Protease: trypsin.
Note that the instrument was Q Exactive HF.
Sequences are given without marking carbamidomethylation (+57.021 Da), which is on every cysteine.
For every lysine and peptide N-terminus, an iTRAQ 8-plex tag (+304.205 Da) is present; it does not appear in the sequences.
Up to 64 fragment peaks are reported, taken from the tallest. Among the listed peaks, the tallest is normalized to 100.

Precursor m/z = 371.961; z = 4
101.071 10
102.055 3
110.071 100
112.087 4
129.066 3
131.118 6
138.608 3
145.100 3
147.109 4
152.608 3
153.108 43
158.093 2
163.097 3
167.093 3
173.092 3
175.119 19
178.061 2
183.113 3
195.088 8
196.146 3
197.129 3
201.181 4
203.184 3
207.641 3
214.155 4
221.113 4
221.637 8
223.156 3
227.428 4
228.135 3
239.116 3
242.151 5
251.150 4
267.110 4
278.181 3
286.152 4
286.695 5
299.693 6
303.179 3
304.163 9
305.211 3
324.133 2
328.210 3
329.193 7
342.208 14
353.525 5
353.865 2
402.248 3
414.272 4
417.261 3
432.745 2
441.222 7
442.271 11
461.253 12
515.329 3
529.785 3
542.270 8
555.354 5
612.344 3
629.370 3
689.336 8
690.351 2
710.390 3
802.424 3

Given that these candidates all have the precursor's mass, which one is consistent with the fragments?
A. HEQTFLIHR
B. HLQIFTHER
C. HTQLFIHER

HLQIFTHER, choice B. b and y ions that find a matching peak: 3 for A, 12 for B and 6 for C.

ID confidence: 0.99
Labelled peaks: {"110.071": "H immonium", "175.119": "y1", "342.208": "b3^2", "442.271": "b1", "101.071": "Q immonium", "304.163": "y2", "221.637": "b1^2", "689.336": "y5", "542.270": "y4", "441.222": "y3", "242.151": "LQ internal", "555.354": "b2", "112.087": "R-NH3 immonium", "214.155": "LQ-CO internal", "221.113": "y3^2", "414.272": "a1", "267.110": "HE internal", "286.152": "y2-H2O", "305.211": "cleaved tag", "802.424": "y6", "239.116": "TH internal", "102.055": "E immonium", "278.181": "b2^2", "158.093": "y1-NH3"}